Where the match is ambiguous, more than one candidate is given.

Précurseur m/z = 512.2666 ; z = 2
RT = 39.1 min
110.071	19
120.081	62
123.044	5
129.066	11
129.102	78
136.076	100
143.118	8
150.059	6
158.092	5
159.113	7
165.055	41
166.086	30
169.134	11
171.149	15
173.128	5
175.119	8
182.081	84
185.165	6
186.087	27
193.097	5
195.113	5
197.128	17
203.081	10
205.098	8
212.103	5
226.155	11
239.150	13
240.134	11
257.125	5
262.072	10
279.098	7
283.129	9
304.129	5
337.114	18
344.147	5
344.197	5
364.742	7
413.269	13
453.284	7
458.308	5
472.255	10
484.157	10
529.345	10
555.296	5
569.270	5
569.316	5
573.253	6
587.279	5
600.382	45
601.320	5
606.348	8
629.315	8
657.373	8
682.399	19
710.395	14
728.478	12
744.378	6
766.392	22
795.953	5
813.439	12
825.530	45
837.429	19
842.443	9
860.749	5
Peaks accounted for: 182.08 is y1; 453.28 is b4; 657.37 is b6; 842.44 is b8; 279.10 is y2-NH3; 239.15 is b2-H2O; 240.13 is b2-NH3; 710.40 is b7-H2O; 344.20 is int. PVF; 472.26 is int. QPVF; 120.08 is F immonium; 136.08 is Y immonium
Peptide matches:
  KQPVFGANY: 90%
Calculated mass: 1022.5185 Da; Precursor mass error: +0.1 ppm; Intensity explained: 33%; Backbone bonds with an ion: 3 of 8; From protein: WW domain-binding protein 2 (WBP2, Q969T9); Residues: 83-91; Protein's organism: Homo sapiens

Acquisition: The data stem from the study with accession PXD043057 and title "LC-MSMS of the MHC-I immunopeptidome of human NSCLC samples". Sample source (organism): Homo sapiens. Sample details: material: lung tumor tissue; clinical group: non-small cell lung carcinoma; extract: MHC class I immunoprecipitation (W6/32), eluted peptides. The experiment did not involve protease digestion of the sample. Mass spectrometer used: orbitrap.